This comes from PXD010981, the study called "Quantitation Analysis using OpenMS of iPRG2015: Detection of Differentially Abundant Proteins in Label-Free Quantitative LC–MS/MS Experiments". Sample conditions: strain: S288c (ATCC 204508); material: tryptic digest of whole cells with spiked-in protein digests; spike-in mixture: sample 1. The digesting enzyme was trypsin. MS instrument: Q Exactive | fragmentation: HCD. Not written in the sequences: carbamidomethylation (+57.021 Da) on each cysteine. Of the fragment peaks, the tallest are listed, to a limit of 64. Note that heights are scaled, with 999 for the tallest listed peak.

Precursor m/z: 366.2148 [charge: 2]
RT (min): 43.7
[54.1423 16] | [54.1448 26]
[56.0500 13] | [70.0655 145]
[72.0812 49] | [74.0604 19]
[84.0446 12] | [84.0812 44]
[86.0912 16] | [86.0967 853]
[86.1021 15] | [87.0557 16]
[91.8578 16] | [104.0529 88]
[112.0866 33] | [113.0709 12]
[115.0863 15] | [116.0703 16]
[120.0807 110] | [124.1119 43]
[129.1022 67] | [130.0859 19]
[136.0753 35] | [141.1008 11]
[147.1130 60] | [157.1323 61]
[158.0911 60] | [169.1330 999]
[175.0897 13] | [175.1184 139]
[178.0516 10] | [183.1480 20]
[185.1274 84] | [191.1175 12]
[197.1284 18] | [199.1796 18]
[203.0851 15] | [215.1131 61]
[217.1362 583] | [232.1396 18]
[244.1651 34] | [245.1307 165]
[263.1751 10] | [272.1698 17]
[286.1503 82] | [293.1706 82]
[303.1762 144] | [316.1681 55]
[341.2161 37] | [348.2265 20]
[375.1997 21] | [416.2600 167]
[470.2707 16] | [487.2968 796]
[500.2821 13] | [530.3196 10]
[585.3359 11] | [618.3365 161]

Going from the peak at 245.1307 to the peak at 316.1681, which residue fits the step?
Spacing 71.0374 -> alanine (A), residue mass 71.0371.

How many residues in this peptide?
The peptide has 7 residues.

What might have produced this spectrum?
1. LMALAGR - 0.99

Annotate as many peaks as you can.
175.1184  y1
232.1396  y2
303.1762  y3
416.2600  y4
487.2968  y5
618.3365  y6
245.1307  b2
316.1681  b3
158.0911  y1-17
215.1131  y2-17
286.1503  y3-17
470.2707  y5-17
217.1362  a2
157.1323  internal AL-28
175.0897  internal MA-28
185.1274  internal AL
203.0851  internal MA
86.0967  immonium L/I
104.0529  immonium M
112.0866  immonium R-17